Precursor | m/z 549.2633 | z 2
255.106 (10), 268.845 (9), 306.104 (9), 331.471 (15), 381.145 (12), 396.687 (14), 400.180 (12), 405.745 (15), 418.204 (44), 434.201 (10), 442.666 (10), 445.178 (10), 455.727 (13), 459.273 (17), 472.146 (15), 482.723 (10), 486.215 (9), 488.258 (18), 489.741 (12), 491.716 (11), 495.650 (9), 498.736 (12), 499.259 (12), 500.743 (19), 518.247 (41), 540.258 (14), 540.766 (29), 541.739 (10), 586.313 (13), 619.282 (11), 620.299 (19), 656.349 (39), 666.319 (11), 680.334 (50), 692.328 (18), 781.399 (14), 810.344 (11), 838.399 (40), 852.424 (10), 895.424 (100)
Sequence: TTGGTYVQDR - high
Cleavages seen: 5 of 9
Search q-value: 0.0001
Source protein: OAR protein (CCNA_00974, A0A0H3C6X0)
Location: 337-346
Taxon: Caulobacter vibrioides
Precursor neutral mass: 1096.512 Da
Interpreted peaks:
  895.424 y8
  680.334 b7
  418.204 y3
  838.399 y7
  540.258 precursor-H2O++
  781.399 y6
  499.259 y4-H2O
  400.180 b5-H2O
  489.741 y9-H2O++
  498.736 y9++

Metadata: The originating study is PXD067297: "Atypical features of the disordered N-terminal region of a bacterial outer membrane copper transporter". The material is from Caulobacter vibrioides NA1000. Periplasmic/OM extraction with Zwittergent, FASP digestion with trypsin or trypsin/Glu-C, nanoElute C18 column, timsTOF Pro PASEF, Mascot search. Sample details: strain: NA1000; medium: PYE. The proteins underwent trypsin digestion. Mass spectrometer used: timsTOF Pro.